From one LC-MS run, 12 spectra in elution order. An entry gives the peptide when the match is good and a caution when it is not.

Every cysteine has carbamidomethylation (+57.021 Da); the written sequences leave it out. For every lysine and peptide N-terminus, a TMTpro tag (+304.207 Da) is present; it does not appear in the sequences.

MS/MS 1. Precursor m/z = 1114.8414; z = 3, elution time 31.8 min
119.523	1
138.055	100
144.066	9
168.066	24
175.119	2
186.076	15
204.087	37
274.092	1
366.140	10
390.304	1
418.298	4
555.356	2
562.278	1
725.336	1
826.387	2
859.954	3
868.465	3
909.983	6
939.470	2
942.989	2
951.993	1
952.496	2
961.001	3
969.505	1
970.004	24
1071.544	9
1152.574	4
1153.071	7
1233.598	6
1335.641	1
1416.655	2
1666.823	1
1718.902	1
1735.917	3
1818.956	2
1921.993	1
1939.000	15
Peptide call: IHQNITYQVCR, glycosylated (about 1607 Da of glycan, composition uncertain) (good)
Identified fragments: oxonium HexNAc fragment 138.055 | oxonium HexNAc 204.087 | oxonium HexNAc-2H2O 168.066 | Y1++ 970.004 | Y1 1939.000 | oxonium HexNAc-H2O 186.076 | oxonium HexHexNAc 366.140 | Y2++ 1071.544 | oxonium HexNAc fragment 144.066 | Y3++ M+1 1153.071 | Y4++ 1233.598 | Y3++ 1152.574 | b1 418.298 | Y0++ 868.465 | Y0 1735.917 | y6 826.387 | y7 939.470 | y1 175.119 | b2 555.356 | a1 390.304 | y4 562.278 | y5 725.336

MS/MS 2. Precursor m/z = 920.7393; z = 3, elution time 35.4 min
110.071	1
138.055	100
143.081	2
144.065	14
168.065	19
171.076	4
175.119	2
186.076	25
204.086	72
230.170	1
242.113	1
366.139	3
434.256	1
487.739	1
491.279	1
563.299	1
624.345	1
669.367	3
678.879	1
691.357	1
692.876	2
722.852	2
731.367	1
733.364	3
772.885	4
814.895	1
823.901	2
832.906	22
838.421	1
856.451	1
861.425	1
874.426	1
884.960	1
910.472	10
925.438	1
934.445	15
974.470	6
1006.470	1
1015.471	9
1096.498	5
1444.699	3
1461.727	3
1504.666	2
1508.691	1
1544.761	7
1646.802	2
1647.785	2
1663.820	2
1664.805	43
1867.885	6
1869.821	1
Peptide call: EEQFN[Glycan:HexNAc4Hex3]STFR (good)
Chemical formula: C108[13C]7H179N19[15N]2O56 | Error: -0.7 ppm | Taxon: Homo sapiens
Identified fragments: oxonium HexNAc fragment 138.055 | oxonium HexNAc 204.086 | Y1 1664.805 | oxonium HexNAc-H2O 186.076 | Y1++ 832.906 | oxonium HexNAc-2H2O 168.065 | oxonium HexNAc fragment 144.065 | Y3++ 1015.471 | Y2 1867.885 | Y4++ 1096.498 | Y0 1461.727 | oxonium HexHexNAc 366.139 | y1 175.119 | Y0++ 731.367 | b2 563.299 | b4 838.421 | b1 434.256 | b3 691.357

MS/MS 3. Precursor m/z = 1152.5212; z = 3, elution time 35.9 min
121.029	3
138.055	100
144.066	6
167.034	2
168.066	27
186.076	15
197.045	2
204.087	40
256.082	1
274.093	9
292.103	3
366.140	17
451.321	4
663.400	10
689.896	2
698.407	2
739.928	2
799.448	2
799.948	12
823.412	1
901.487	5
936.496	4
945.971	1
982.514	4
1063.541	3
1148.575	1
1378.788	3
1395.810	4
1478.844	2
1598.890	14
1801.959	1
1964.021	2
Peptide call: NNSIPDK plus an N-glycan near 2060 Da; its composition is open (good)
Identified fragments: oxonium HexNAc fragment 138.055 | oxonium HexNAc 204.087 | oxonium HexNAc-2H2O 168.066 | oxonium HexHexNAc 366.140 | oxonium HexNAc-H2O 186.076 | Y1 1598.890 | Y1++ 799.948 | y3 663.400 | oxonium NeuAc-H2O 274.093 | oxonium HexNAc fragment 144.066 | Y2++ 901.487 | Y0 1395.810 | y1 451.321 | Y3++ 982.514 | oxonium NeuAc 292.103 | Y4++ 1063.541 | Y3 1964.021 | Y0++ 698.407 | Y2 1801.959

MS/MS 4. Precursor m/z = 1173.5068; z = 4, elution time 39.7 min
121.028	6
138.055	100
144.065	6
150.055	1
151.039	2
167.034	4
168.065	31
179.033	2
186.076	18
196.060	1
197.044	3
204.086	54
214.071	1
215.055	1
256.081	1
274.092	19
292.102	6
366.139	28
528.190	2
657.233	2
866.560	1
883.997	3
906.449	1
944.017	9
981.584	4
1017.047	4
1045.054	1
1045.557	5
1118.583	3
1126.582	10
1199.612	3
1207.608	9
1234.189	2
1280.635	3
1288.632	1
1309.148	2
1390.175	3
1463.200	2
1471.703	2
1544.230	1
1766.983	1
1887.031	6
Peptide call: KEDALN[Glycan:HexNAc5Hex6Fuc1NeuAc3]ETR (good)
Chemical formula: C174[13C]14H310N24[15N]4O107 | Error: -1.0 ppm | Taxon: Homo sapiens
Identified fragments: oxonium HexNAc fragment 138.055 | oxonium HexNAc 204.086 | oxonium HexNAc-2H2O 168.065 | oxonium HexHexNAc 366.139 | oxonium NeuAc-H2O 274.092 | oxonium HexNAc-H2O 186.076 | Y3++ 1126.582 | Y1++ 944.017 | Y4++ 1207.608 | oxonium HexNAc fragment 144.065 | Y1 1887.031 | oxonium NeuAc 292.102 | Y2++ 1045.557 | b3 981.584 | Y1+Fuc++ 1017.047 | Y2+Fuc++ 1118.583 | oxonium HexHexNAcNeuAc 657.233 | oxonium Hex2HexNAc 528.190 | Y5++ 1288.632 | b2 866.560

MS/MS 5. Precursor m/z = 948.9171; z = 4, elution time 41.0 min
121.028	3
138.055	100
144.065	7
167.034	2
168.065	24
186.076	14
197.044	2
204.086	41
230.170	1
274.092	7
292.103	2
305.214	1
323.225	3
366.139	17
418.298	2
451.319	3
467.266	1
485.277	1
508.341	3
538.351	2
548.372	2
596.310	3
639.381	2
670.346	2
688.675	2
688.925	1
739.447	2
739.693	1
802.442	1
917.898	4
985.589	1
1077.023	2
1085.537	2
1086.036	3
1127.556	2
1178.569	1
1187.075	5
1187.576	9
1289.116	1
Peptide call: ISEENETTCYMGK, glycosylated (about 1623 Da of glycan, composition uncertain) (good)
Identified fragments: oxonium HexNAc fragment 138.055 | oxonium HexNAc 204.086 | oxonium HexNAc-2H2O 168.065 | oxonium HexHexNAc 366.139 | oxonium HexNAc-H2O 186.076 | Y1++ M+1 1187.576 | oxonium HexNAc fragment 144.065 | Y1++ 1187.075 | y2 508.341 | Y0++ M+1 1086.036 | y1 451.319 | b1 418.298 | Y0++ 1085.537 | y3 639.381 | cleaved tag 305.214 | y4 802.442

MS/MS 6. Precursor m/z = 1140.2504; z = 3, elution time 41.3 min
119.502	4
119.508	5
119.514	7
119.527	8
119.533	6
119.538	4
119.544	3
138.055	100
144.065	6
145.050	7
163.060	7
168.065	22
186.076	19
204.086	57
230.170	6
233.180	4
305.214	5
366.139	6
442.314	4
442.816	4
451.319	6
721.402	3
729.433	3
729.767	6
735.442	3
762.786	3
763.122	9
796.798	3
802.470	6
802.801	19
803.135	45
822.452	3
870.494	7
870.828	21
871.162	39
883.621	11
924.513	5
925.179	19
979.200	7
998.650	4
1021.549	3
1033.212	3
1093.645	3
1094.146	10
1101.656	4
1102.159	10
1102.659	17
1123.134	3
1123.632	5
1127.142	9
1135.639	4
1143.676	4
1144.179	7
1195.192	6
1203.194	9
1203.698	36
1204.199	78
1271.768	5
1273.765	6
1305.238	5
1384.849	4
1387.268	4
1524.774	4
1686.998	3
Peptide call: N[Glycan:HexNAc2Hex5]VTAQICIDKK (good)
Chemical formula: C124[13C]21H247N21[15N]6O62S | Error: +1.2 ppm | Taxon: Homo sapiens
Identified fragments: oxonium HexNAc fragment 138.055 | oxonium HexNAc 204.086 | oxonium HexNAc-2H2O 168.065 | oxonium HexNAc-H2O 186.076 | y2 883.621 | Y1++ 1203.194 | oxonium HexHexNAc 366.139 | y1 451.319 | Y1+++ 802.470 | oxonium HexNAc fragment 144.065 | y5 1271.768 | cleaved tag 305.214 | y2++ M+1 442.816 | y3 998.650 | y2++ 442.314 | Y0++ 1101.656 | y6 1384.849

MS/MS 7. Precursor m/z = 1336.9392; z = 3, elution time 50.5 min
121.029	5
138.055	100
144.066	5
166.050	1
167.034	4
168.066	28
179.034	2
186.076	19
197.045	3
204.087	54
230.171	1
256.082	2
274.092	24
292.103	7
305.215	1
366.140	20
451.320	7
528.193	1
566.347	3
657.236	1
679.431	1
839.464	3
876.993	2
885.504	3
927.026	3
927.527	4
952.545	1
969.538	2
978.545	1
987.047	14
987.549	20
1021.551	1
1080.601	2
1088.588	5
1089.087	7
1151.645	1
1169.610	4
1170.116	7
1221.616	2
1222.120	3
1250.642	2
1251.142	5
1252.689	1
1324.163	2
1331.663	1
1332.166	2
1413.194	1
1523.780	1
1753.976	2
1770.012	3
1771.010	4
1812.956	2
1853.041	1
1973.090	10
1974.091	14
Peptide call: N[Glycan:HexNAc4Hex7NeuAc1]VTAQICIDK picked at isotope +1 (good)
Chemical formula: C149[13C]14H273N21[15N]4O86S | Taxon: Homo sapiens
Identified fragments: oxonium HexNAc fragment 138.055 | oxonium HexNAc 204.087 | oxonium HexNAc-2H2O 168.066 | oxonium NeuAc-H2O 274.092 | Y1++ M+1 987.549 | oxonium HexHexNAc 366.140 | oxonium HexNAc-H2O 186.076 | Y1++ 987.047 | Y1 M+1 1974.091 | Y1 1973.090 | Y3++ M+1 1170.116 | oxonium NeuAc 292.103 | Y2++ M+1 1089.087 | y1 451.320 | oxonium HexNAc fragment 144.066 | Y4++ M+1 1251.142 | Y2++ 1088.588 | Y3++ 1169.610 | Y0 M+1 1771.010 | y4 839.464 | Y0 1770.012 | Y0++ 885.504 | y2 566.347 | Y5++ M+1 1332.166 | Y4++ 1250.642 | y6 1080.601 | oxonium Hex2HexNAc 528.193 | y7 1151.645 | y8 1252.689 | y5 952.545 | Y5++ 1331.663 | cleaved tag 305.215 | oxonium HexHexNAcNeuAc 657.236 | y3 679.431

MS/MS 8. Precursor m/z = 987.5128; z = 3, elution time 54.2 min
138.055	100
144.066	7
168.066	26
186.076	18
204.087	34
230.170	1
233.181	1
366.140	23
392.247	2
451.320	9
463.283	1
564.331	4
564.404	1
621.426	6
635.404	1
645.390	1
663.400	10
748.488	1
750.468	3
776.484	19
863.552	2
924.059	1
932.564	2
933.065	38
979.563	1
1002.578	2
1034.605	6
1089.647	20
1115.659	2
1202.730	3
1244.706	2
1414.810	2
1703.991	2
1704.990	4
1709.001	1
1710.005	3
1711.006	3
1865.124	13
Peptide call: SATVIPEIEGIK and O-linked sugar of composition HexNAc3Hex3 (+1095.397 Da), position not fixed by the fragments (good)
Identified fragments: oxonium HexNAc fragment 138.055 | Y0++ 933.065 | oxonium HexNAc 204.087 | oxonium HexNAc-2H2O 168.066 | oxonium HexHexNAc 366.140 | y7 1089.647 | b5 776.484 | oxonium HexNAc-H2O 186.076 | Y0 1865.124 | b4 663.400 | y1 451.320 | oxonium HexNAc fragment 144.066 | y3 621.426 | Y1++ 1034.605 | b3 564.331 | y4 750.468 | y8 1202.730 | b7 1002.578 | y5 863.552 | b9 1244.706 | b11 1414.810 | b8 1115.659 | b1 392.247 | b2 463.283 | y2 564.404 | b4-H2O 645.390 | a4 635.404 | a5 748.488

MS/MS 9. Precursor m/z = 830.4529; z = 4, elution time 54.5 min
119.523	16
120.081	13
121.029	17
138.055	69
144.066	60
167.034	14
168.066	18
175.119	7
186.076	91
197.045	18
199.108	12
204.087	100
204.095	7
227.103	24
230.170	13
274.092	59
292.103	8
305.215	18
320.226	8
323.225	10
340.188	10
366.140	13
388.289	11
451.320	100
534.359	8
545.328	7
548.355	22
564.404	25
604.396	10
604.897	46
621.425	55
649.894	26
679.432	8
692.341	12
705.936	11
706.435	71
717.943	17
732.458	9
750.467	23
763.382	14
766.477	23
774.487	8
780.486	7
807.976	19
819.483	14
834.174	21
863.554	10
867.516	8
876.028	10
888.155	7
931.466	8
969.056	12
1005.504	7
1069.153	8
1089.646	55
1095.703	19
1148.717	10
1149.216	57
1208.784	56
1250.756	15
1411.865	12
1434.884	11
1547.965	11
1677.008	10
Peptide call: KSATVIPEIEGIK with O-linked sugar of composition HexNAc2Hex2NeuAc1 (+1021.360 Da) (unlocalised) (good)
Identified fragments: oxonium HexNAc 204.087 | y1 451.320 | oxonium HexNAc-H2O 186.076 | oxonium HexNAc fragment 138.055 | oxonium HexNAc fragment 144.066 | oxonium NeuAc-H2O 274.092 | Y0++ 1149.216 | b6 1208.784 | y3 621.425 | y7 1089.646 | b6++ 604.897 | y2 564.404 | int PE 227.103 | y4 750.467 | Y0+++ 766.477 | b5++ 548.355 | Y1+++ 834.174 | b5 1095.703 | oxonium HexNAc-2H2O 168.066 | cleaved tag 305.215 | b8++ 717.943 | Y1++ 1250.756 | oxonium HexHexNAc 366.140 | int PE-CO 199.108 | b8 1434.884 | b9 1547.965 | y5 863.554 | y3-NH3 604.396 | int IPE 340.188 | b10 1677.008 | y4-H2O 732.458 | b11++ 867.516 | b9++ 774.487 | oxonium NeuAc 292.103 | y7++ 545.328

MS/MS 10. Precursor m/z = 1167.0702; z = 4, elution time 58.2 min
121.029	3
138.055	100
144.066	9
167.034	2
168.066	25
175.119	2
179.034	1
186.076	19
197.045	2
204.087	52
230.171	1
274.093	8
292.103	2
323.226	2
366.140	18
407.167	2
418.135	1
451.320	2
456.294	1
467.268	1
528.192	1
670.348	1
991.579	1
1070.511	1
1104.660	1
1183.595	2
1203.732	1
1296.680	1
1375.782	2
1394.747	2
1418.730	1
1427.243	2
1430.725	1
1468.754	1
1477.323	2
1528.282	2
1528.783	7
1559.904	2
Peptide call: unassigned

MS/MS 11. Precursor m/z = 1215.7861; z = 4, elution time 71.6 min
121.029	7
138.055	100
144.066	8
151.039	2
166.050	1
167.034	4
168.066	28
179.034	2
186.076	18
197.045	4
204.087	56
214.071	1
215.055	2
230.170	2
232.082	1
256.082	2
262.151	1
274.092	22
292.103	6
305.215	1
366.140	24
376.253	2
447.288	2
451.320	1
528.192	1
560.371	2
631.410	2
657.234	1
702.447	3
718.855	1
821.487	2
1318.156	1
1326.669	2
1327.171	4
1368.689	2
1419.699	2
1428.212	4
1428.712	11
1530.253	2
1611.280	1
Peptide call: unassigned

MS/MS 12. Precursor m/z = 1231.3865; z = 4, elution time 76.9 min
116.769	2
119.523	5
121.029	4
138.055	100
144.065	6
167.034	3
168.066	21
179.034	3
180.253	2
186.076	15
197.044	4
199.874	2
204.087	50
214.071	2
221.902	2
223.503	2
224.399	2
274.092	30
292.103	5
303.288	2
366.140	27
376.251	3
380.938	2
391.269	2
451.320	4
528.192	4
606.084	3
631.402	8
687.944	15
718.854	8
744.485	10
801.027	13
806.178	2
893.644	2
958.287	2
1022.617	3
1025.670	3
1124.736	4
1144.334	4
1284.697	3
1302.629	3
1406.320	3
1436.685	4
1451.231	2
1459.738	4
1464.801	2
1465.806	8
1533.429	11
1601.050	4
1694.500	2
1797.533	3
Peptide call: APLGGVILVHLIIPGLNETTVK with an N-glycan of about 2060 Da, composition not settled (good)
Identified fragments: oxonium HexNAc fragment 138.055 | oxonium HexNAc 204.087 | oxonium NeuAc-H2O 274.092 | oxonium HexHexNAc 366.140 | oxonium HexNAc-2H2O 168.066 | oxonium HexNAc-H2O 186.076 | b11++ 687.944 | b13++ 801.027 | Y1++ 1533.429 | b12++ 744.485 | b10++ 631.402 | oxonium HexNAc fragment 144.065 | oxonium NeuAc 292.103 | b9 1124.736 | Y3+++ 1144.334 | y1 451.320 | oxonium Hex2HexNAc 528.192 | b13 1601.050 | Y1+++ 1022.617 | b8 1025.670 | b1 376.251

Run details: Sampled organism(s): Homo sapiens. Glycoproteomic profiling of human aortic valve leaflets to study extracellular matrix and proteoglycan (hyalectan) remodeling in calcific aortic valve disease. Control valves from transplant donors were compared with noncalcified and calcified regions of diseased valves, multiplexed by TMTpro labelling with a pooled reference channel. The sample: material: aortic valve leaflet; extract: guanidine HCl extract, glycopeptide enriched (HILIC-Z); multiplexed groups: control valve, noncalcified and calcified regions of diseased valve, pooled reference. Proteolysis: trypsin. Instrument = Orbitrap Ascend; fragmentation = HCD.